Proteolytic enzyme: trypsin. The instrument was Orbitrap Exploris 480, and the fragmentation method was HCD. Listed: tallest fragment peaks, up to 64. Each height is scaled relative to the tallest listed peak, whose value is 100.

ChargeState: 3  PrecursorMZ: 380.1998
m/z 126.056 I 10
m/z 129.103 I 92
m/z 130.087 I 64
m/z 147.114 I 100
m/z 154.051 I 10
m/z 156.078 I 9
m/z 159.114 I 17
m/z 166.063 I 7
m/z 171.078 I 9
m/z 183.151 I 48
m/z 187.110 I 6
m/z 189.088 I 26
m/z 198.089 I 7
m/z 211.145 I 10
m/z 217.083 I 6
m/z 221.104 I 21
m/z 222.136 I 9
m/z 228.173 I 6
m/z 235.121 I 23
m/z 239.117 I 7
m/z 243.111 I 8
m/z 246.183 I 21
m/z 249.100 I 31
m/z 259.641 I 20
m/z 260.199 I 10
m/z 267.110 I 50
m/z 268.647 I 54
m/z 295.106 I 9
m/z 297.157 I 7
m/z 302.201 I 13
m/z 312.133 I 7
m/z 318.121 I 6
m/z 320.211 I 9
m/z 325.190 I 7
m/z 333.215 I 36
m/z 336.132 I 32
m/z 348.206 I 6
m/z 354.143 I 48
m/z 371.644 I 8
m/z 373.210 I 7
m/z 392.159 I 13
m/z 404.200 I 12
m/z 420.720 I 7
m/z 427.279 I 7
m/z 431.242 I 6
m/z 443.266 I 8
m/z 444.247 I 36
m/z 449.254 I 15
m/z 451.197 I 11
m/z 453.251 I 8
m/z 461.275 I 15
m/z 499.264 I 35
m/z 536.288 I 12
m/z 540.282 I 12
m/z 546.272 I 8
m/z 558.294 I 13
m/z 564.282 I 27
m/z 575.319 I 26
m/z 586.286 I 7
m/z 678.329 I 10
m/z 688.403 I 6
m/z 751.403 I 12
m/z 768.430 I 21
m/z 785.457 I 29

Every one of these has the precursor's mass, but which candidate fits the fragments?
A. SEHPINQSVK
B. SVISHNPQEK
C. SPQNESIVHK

It is A, SEHPINQSVK. Matched b and y ions stand at 12 for A, 2 for B and 1 for C.

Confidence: near certain, 99%
Assigned peaks: y1-H2O = 129.103; y1-NH3 = 130.087; y1 = 147.114; internal SV-CO = 159.114; internal PI-CO = 183.151; internal SV = 187.110; a2 = 189.088; internal PI = 211.145; b2 = 217.083; y4-H2O 2+ = 222.136; y2-H2O = 228.173; internal HP = 235.121; internal EH-CO = 239.117; internal NQ = 243.111; y2 = 246.183; internal EH-H2O = 249.100; internal EH = 267.110; internal PIN = 325.190; y3 = 333.215; b3-H2O = 336.132; internal HPI = 348.206; b3 = 354.143; y4-H2O = 443.266; y4-NH3 = 444.247; b4 = 451.197; y8-NH3 2+ = 453.251; y4 = 461.275; a5 = 536.288; internal PINQS = 540.282; b5-H2O = 546.272; y5-NH3 = 558.294; b5 = 564.282; y5 = 575.319; b6 = 678.329; y6 = 688.403; y7-NH3 = 768.430; y7 = 785.457